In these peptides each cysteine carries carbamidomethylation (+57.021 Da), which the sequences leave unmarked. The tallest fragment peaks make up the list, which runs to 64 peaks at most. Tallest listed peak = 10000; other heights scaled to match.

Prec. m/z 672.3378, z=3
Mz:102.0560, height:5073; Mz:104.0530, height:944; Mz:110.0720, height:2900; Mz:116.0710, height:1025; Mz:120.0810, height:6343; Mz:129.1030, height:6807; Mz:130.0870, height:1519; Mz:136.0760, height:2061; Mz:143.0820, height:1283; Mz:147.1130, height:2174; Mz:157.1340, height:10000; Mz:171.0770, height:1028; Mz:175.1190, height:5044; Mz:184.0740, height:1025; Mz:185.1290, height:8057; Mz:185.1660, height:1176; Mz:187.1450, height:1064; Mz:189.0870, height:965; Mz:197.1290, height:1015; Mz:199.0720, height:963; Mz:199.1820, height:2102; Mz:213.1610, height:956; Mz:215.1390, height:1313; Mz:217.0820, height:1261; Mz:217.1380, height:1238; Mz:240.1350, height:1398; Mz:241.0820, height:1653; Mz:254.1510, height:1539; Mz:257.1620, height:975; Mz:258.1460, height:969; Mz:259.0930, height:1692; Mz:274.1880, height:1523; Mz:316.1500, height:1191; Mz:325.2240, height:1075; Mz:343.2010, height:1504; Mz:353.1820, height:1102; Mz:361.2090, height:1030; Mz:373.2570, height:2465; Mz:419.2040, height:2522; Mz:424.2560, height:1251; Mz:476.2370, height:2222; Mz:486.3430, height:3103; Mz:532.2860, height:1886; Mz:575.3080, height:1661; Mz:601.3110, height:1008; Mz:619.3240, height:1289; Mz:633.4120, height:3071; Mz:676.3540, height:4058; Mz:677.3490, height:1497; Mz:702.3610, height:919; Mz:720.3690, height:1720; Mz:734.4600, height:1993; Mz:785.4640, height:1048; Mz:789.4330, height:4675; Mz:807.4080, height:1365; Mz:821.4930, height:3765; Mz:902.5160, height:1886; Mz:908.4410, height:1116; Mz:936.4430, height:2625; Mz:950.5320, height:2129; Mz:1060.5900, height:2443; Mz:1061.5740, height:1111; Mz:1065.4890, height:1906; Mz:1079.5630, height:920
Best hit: RFDLSTSEEESTFLVVR
Assignment confidence: 0.99
Modified residues: none
Backbone bonds with an ion: 14 of 16
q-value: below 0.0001
From protein: Eukaryotic translation initiation factor 3 subunit D (NCU07380, Q7S2I2)
Species: Neurospora crassa
Fragment ions:
175.1190	y1
274.1880	y2
373.2570	y3
486.3430	y4
633.4120	y5
734.4600	y6
821.4930	y7
950.5320	y8
1079.5630	y9
419.2040	b3
532.2860	b4
619.3240	b5
720.3690	b6
807.4080	b7
936.4430	b8
1065.4890	b9
257.1620	y2-NH3
1061.5740	y9-H2O
601.3110	b5-H2O
702.3610	b6-H2O
316.1500	int(DLS)
102.0560	E immonium
120.0810	F immonium

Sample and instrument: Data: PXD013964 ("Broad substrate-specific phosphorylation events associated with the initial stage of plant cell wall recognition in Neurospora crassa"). The sample comes from Neurospora crassa. The sample: strain: FGSC 2489; genotype: wild type; medium: Vogel's salts, pre-grown on 2% sucrose; treatment: cellobiose; dose: 0.5%; time: 2 minute. The proteins underwent trypsin digestion. Mass spectrometer used: Q Exactive.